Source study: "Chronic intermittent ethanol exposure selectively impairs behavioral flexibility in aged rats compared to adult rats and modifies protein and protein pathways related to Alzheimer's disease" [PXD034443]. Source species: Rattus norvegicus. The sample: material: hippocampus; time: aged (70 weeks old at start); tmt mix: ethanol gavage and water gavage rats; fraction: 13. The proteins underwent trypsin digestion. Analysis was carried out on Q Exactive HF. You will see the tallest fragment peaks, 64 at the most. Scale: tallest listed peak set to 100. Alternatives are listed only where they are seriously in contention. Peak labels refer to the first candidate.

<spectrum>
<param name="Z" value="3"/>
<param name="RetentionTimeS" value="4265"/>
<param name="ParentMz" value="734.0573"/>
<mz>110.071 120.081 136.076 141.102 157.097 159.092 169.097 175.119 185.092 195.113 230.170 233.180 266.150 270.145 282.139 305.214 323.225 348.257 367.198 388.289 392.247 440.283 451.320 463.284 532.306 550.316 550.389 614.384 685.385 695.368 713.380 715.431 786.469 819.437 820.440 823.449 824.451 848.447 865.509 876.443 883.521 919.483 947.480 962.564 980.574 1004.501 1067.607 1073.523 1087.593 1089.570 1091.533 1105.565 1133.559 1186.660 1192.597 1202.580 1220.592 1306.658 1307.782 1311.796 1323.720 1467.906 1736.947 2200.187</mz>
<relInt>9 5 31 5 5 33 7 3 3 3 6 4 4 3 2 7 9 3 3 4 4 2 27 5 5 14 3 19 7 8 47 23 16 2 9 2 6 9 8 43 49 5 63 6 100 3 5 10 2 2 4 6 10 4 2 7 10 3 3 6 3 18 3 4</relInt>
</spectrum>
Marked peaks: 451.320 [y1], 614.384 [y2], 715.431 [y3], 786.469 [y4], 883.521 [y5], 980.574 [y6], 1067.607 [y7], 392.247 [b1], 463.284 [b2], 550.316 [b3], 713.380 [b4], 876.443 [b5], 947.480 [b6], 1133.559 [b7], 1220.592 [b8], 865.509 [y5-H2O], 962.564 [y6-H2O], 532.306 [b3-H2O], 695.368 [b4-H2O], 1202.580 [b8-H2O], 685.385 [a4], 848.447 [a5], 919.483 [a6], 1105.565 [a7], 1192.597 [a8], 141.102 [int. PA-CO], 157.097 [int. SP-CO], 169.097 [int. PA], 185.092 [int. SP], 195.113 [int. PP], 266.150 [int. PPA], 270.145 [int. PAT], 367.198 [int. PPAT], 136.076 [imm(Y)], 159.092 [imm(W)], 305.214 [cleaved tag]
What it could be:
  (tmtpro)-SASYYAWSPPATYK(tmtpro)	near certain, 99%
Calculated mass: 2199.1498 Da; Intensity explained: 82%; Cleavages seen: 13 of 13; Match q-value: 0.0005; Observed mass: 2199.150 Da